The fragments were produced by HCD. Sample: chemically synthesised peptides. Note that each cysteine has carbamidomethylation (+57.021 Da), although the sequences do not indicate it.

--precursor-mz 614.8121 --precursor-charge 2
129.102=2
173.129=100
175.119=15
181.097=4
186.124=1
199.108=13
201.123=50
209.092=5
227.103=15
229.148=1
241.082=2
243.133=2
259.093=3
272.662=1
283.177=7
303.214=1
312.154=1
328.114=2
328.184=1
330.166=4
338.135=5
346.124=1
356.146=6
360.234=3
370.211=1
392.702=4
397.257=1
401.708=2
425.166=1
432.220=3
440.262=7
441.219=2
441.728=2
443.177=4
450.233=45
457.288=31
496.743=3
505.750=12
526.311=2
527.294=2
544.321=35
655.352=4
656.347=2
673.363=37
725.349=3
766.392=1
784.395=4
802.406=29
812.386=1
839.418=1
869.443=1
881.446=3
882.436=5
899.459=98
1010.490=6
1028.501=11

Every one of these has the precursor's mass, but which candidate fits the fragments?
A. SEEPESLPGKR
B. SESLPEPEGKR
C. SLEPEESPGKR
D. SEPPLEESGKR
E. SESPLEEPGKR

Which one? C, SLEPEESPGKR.

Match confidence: 99%
Ion assignments: 173.129 (a2), 175.119 (y1), 186.124 (int(GK)), 199.108 (int(EP-CO)), 201.123 (b2), 209.092 (int(EP-H2O)), 227.103 (int(EP)), 241.082 (int(EE-H2O)), 243.133 (int(LE)), 259.093 (int(EE)), 272.662 (y5^2), 283.177 (int(PGK)), 303.214 (y2), 312.154 (b3-H2O), 328.114 (int(EES-H2O)), 328.184 (y6-H2O^2), 330.166 (b3), 338.135 (int(EPE-H2O)), 346.124 (int(EES)), 356.146 (int(EPE)), 360.234 (y3), 370.211 (int(SPGK)), 392.702 (y7-H2O^2), 401.708 (y7^2), 440.262 (y4-NH3), 443.177 (int(PEES)), 450.233 (y8^2), 457.288 (y4), 505.750 (y9-H2O^2), 526.311 (y5-H2O), 527.294 (y5-NH3), 544.321 (y5), 655.352 (y6-H2O), 673.363 (y6), 784.395 (y7-H2O), 802.406 (y7), 881.446 (y8-H2O), 882.436 (y8-NH3), 899.459 (y8), 1010.490 (y9-H2O), 1028.501 (y9)